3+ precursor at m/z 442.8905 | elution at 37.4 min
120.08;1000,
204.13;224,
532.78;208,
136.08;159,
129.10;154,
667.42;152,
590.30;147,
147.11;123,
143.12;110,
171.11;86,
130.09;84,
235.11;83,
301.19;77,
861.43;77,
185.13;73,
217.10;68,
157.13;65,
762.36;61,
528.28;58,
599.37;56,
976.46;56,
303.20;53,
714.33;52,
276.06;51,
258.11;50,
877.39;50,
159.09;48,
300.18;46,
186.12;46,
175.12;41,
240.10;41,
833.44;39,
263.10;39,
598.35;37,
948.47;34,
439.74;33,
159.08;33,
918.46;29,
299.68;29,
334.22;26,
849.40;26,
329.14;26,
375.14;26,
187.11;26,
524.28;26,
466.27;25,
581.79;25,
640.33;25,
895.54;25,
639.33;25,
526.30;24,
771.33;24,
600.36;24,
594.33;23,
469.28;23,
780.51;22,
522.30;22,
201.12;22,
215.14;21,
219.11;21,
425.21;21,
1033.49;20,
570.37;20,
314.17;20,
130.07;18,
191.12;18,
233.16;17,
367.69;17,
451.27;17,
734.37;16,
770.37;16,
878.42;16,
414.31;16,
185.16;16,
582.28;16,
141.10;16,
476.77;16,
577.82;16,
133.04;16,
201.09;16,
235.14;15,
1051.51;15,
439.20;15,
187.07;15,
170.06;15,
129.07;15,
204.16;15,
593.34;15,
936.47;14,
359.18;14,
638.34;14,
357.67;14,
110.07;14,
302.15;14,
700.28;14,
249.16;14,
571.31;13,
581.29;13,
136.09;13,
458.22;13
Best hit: FDWRQQYVGK
Confidence in the match: almost certain, 99%
Elemental formula: C62H87N17O16 | Mass error: -1.5 ppm | Cleavages seen: 7 of 9 | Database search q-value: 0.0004 | Residues the ladder does not order: R4-Q6
Peaks accounted for: 120.08 (imm F), 129.10 (y1-18), 130.09 (y1-17), 136.08 (imm Y), 147.11 (y1), 159.09 (imm W), 186.12 (y2-18), 187.11 (y2-17), 204.13 (y2), 235.11 (a2), 263.10 (b2), 303.20 (y3), 439.74 (y7^2), 458.22 (int DWR), 466.27 (y4), 532.78 (y8^2), 581.29 (y9-18^2), 581.79 (y9-17^2), 590.30 (y9^2)

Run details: The study's record names Homo sapiens and Mus musculus. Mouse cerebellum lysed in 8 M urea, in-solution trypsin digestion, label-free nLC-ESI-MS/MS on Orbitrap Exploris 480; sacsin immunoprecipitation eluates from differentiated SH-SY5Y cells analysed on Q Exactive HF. Protease: trypsin. The spectra were recorded with HCD fragmentation.